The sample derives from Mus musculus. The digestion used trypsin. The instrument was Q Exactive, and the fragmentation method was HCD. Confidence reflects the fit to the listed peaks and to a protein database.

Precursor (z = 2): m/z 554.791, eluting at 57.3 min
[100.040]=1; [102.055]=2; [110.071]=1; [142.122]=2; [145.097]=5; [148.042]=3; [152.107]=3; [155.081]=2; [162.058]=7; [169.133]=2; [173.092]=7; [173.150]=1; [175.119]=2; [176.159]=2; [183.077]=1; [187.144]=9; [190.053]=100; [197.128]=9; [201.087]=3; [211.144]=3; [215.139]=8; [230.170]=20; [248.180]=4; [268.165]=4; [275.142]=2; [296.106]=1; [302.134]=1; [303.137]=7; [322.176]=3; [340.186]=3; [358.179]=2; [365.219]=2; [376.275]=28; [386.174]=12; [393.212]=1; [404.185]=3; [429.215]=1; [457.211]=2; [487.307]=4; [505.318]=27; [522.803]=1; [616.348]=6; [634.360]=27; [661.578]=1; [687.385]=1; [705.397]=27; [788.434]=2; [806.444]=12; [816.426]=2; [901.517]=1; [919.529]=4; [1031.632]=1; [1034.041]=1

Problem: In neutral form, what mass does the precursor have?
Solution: Evaluating 2 × (m/z − 1.00728) gives 1107.567 Da.

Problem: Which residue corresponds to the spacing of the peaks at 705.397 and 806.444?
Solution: Gap 101.047: threonine (T), residue mass 101.048.

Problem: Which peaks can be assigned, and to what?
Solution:
m/z 376.28: y1
m/z 505.32: y2
m/z 634.36: y3
m/z 705.40: y4
m/z 806.44: y5
m/z 919.53: y6
m/z 190.05: b1
m/z 303.14: b2
m/z 404.19: b3
m/z 487.31: y2-H2O
m/z 616.35: y3-H2O
m/z 687.39: y4-H2O
m/z 788.43: y5-H2O
m/z 901.52: y6-H2O
m/z 340.19: b3-CH4SO
m/z 386.17: b3-H2O
m/z 457.21: b4-H2O
m/z 162.06: a1
m/z 275.14: a2
m/z 145.10: int. TA-CO
m/z 155.08: int. TA-H2O
m/z 173.09: int. TA
m/z 183.08: int. AE-H2O
m/z 187.14: int. LT-CO
m/z 197.13: int. LT-H2O
m/z 201.09: int. AE
m/z 215.14: int. LT
m/z 302.13: int. TAE
m/z 102.06: immonium E
m/z 230.17: intact tag

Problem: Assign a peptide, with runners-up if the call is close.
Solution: [Acetyl]-M[Oxidation]LTAEEK[TMT6plex], probability 99%

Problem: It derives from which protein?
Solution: Hemoglobin subunit beta (HBB, P02070, Bos taurus), residues 1 to 7.

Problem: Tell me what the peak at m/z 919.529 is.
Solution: The ion at m/z 919.529 is y6, corresponding to the last 6 residues (LTAEEK), charge 1+.